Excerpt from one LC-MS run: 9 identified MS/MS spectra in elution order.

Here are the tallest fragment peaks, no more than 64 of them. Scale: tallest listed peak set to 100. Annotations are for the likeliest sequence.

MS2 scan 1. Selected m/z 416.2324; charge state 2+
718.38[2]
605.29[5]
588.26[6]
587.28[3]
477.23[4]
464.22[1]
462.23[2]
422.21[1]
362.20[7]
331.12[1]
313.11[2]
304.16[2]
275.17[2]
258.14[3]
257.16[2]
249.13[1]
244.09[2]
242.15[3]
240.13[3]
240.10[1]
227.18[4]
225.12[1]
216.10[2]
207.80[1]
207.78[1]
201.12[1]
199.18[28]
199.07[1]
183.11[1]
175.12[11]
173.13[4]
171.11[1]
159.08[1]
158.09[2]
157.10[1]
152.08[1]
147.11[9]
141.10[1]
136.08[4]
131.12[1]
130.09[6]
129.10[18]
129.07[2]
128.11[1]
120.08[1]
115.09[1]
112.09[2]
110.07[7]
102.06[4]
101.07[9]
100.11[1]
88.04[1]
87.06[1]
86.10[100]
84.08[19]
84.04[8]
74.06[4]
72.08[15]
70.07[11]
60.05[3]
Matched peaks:
60.05: imm(S)
84.04: imm(Q-NH3)
84.08: imm(K-NH3)
86.10: imm(L/I)
88.04: imm(D)
101.07: imm(Q)
129.10: y1-H2O
130.09: y1-NH3
147.11: y1
199.18: a2
216.10: int. SQ
227.18: b2
242.15: int. LQ
244.09: int. QD
257.16: y2-H2O
258.14: y2-NH3
275.17: y2
313.11: int. QDS-H2O
331.12: int. QDS
362.20: y3
477.23: y4
587.28: y5-H2O
588.26: y5-NH3
605.29: y5
718.38: y6
Likeliest peptide: LLQDSQK (prob. 99%)
Mods: none; Intensity explained: 71%; Protein's organism: Homo sapiens; Measured neutral mass: 830.450 Da

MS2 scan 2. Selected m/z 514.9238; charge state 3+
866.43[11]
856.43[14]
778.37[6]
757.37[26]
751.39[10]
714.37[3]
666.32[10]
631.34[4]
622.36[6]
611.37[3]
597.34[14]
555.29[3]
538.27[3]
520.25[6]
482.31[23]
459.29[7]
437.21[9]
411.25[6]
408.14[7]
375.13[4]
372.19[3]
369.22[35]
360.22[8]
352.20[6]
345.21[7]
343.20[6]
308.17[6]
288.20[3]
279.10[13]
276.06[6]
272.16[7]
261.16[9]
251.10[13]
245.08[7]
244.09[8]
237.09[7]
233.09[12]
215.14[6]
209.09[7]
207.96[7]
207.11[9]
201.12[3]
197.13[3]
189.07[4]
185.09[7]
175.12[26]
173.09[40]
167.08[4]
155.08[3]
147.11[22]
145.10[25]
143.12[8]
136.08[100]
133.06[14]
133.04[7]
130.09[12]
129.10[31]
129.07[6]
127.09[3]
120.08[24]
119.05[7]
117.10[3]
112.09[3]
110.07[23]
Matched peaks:
110.07: imm(H)
129.10: y1-H2O
130.09: y1-NH3
147.11: y1
261.16: y2
308.17: b3
372.19: y3-NH3
437.21: b4
520.25: b5-H2O
538.27: b5
631.34: y5
666.32: b6
714.37: y6-CH4SO
Likeliest peptide: HGLETQVM[Oxidation]ELQNK (prob. 99%)
Mods: oxidation on M8; Intensity explained: 19%; Protein's organism: Homo sapiens; Measured neutral mass: 1541.750 Da
Probably mixed in: TAVC[Carbamidomethyl]DIPPR/2 at m/z 514.76, with b2 173.09, y1 175.12, y3 369.22, y4 482.31, y5 597.34, y6 757.37, y7 856.43

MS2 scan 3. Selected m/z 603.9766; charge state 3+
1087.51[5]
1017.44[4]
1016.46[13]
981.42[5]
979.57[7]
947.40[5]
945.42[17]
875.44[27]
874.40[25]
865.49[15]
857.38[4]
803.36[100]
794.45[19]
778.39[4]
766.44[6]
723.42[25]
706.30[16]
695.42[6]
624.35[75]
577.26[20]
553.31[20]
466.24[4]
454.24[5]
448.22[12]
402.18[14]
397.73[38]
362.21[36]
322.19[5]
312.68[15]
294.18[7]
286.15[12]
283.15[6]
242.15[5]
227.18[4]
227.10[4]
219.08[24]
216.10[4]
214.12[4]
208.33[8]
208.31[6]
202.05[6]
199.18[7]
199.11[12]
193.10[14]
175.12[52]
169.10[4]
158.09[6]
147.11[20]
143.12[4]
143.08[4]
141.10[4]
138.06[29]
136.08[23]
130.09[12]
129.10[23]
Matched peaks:
141.10: int. PA-CO
143.08: int. AA
158.09: y1-NH3
169.10: int. PA
175.12: y1
199.11: int. EP-CO
214.12: int. AAA
216.10: y4-NH3++
227.10: int. EP
242.15: int. AVA
286.15: b2
312.68: b6++
362.21: b7++
397.73: b8++
402.18: y7++
448.22: y4
454.24: b4
553.31: b5
577.26: y5
624.35: b6
695.42: a7
706.30: y6
723.42: b7
794.45: b8
803.36: y7
865.49: b9
874.40: y8
945.42: y9
1016.46: y10
1087.51: y11
Likeliest peptide: REPAVAVAAAAPEESADR (prob. 99%)
Mods: none; Intensity explained: 69%; Protein's organism: Homo sapiens; Measured neutral mass: 1808.908 Da

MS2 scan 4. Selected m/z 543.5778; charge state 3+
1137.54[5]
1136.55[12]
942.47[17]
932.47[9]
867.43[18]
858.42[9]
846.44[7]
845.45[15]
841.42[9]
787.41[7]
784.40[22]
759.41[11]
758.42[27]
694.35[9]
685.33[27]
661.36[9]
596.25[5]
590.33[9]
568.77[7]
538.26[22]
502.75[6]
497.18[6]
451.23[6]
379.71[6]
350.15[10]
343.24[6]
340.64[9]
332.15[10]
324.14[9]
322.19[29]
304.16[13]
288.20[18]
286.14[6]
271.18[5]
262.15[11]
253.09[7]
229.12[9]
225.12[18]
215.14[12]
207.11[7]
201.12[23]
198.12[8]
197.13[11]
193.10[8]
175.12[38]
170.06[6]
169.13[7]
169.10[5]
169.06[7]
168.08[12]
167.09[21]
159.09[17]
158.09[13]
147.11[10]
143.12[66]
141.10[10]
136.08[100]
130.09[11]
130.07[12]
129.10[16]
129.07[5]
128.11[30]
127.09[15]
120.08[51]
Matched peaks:
120.08: imm(F)
136.08: imm(Y)
158.09: a2
168.08: b2-H2O
169.06: b2-NH3
175.12: y1
322.19: y2
340.64: b6-H2O++
350.15: int. PDH
451.23: y3
497.18: int. PDHM[Oxidation]
538.26: y4
596.25: int. PDHM[Oxidation]V
685.33: y5
784.40: y6
867.43: y7-CH4SO
Likeliest peptide: QGYPDHM[Oxidation]VFSEFR (prob. 99%)
Mods: oxidation on M7; Intensity explained: 39%; Protein's organism: Homo sapiens; Measured neutral mass: 1627.712 Da

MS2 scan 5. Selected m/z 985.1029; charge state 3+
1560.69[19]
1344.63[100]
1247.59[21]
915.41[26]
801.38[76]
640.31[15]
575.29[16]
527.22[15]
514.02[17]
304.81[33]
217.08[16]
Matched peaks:
217.08: int. DT
527.22: b5
575.29: y6
640.31: b6
801.38: y8
915.41: y9
1247.59: y12
1344.63: y13
1560.69: y15
Likeliest peptide: SSQHSLC[Carbamidomethyl]SM[Oxidation]M[Oxidation]IVDTPGFQNPEQGGSAR (prob. 90%)
Mods: carbamidomethylation on C7, oxidation on M9 and oxidation on M10; Intensity explained: 86%; Protein's organism: Homo sapiens; Measured neutral mass: 2952.287 Da

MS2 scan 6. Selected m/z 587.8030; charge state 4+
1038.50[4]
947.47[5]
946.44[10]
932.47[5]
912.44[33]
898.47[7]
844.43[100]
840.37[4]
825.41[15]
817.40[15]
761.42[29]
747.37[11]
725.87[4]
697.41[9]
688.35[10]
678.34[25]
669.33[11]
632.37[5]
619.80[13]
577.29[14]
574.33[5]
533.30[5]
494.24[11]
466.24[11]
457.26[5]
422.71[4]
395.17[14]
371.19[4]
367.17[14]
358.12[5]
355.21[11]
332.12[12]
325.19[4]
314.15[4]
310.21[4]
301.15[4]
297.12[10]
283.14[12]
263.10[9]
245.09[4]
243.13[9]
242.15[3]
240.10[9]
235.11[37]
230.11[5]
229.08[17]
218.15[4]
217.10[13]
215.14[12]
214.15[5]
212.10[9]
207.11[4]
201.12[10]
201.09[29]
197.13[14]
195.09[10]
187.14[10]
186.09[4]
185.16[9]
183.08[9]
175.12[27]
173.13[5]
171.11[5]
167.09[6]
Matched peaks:
175.12: y1
187.14: a2
197.13: b2-H2O
212.10: int. ASA-H2O
215.14: b2
230.11: int. ASA
310.21: b3-H2O
314.15: int. QGQ
371.19: int. LEQ
395.17: int. AEGH
422.71: y9++
457.26: b4
619.80: y13++
669.33: y14++
725.87: y15++
747.37: y8
844.43: y9
898.47: b8
1038.50: y11
Likeliest peptide: LTLEQGQQLVAEGHPGASQASAR (prob. 90%)
Mods: none; Intensity explained: 35%; Protein's organism: Homo sapiens; Measured neutral mass: 2347.183 Da

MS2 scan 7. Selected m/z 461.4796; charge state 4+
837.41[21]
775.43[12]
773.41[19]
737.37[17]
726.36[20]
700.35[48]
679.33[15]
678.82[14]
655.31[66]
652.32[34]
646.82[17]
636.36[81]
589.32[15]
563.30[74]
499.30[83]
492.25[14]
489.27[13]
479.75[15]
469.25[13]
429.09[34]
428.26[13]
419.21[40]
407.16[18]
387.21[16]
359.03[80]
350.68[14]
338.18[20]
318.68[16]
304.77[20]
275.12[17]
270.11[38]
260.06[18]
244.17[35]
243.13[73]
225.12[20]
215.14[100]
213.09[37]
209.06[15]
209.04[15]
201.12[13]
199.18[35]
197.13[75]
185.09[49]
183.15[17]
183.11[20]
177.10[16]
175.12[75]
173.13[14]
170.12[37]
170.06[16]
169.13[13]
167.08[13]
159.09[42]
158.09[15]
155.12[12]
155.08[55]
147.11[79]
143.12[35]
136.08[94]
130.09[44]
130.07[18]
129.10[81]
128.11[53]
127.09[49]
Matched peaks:
158.09: y1-NH3
175.12: y1
215.14: a2
225.12: b2-H2O
243.13: b2
270.11: int. PDG
318.68: y6-CH4SO++
338.18: int. SIH
350.68: y6++
387.21: y7-CH4SO++
407.16: int. DGFS
419.21: y7++
428.26: y4-CH4SO
469.25: b4-H2O
492.25: y4
499.30: y5-CH4SO
563.30: y5
646.82: y12-CH4SO++
678.82: y12++
679.33: y12++ iso1
700.35: y6
837.41: y7
Likeliest peptide: ELFPDGFSIHHAGM[Oxidation]LR (prob. 90%)
Mods: oxidation on M14; Intensity explained: 34%; Protein's organism: Homo sapiens; Measured neutral mass: 1841.889 Da

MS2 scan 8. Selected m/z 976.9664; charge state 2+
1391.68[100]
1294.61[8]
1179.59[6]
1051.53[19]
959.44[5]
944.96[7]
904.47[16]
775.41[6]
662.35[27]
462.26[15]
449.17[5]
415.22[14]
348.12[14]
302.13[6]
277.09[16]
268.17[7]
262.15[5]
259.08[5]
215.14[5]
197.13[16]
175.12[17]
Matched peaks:
175.12: y1
197.13: b2-H2O
215.14: b2
259.08: int. EM[Oxidation]-H2O
262.15: y2
268.17: b3-H2O
277.09: int. EM[Oxidation]
302.13: int. TAE
348.12: int. AEM[Oxidation]
415.22: b4
462.26: y4
662.35: y6
904.47: y8
944.96: p-CH4SO++
1051.53: y9
1179.59: y10
1294.61: y11
1391.68: y12
Likeliest peptide: LTAEM[Oxidation]PDQFEIAETVSR (prob. 99%)
Mods: oxidation on M5; Intensity explained: 95%; Protein's organism: Homo sapiens; Measured neutral mass: 1951.918 Da

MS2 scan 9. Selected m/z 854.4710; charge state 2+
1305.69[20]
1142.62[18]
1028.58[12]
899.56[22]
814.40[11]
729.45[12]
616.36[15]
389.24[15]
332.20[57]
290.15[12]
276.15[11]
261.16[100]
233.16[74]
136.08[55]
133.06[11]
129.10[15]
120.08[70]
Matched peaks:
120.08: imm(F)
129.10: y1-H2O
136.08: imm(Y)
233.16: a2
261.16: b2
276.15: y2
290.15: int. FAA
332.20: b3
389.24: y3
616.36: y5
729.45: y6
899.56: y8
1028.58: y9
1142.62: y10
1305.69: y11
Likeliest peptide: LFAAYNEGIINLLEK (prob. 99%)
Mods: none; Intensity explained: 96%; Protein's organism: Homo sapiens; Measured neutral mass: 1706.927 Da

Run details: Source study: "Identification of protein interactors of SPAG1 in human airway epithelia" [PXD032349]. Organism of origin: Homo sapiens. The proteins underwent trypsin digestion. Data were collected with HCD fragmentation on Q Exactive HF.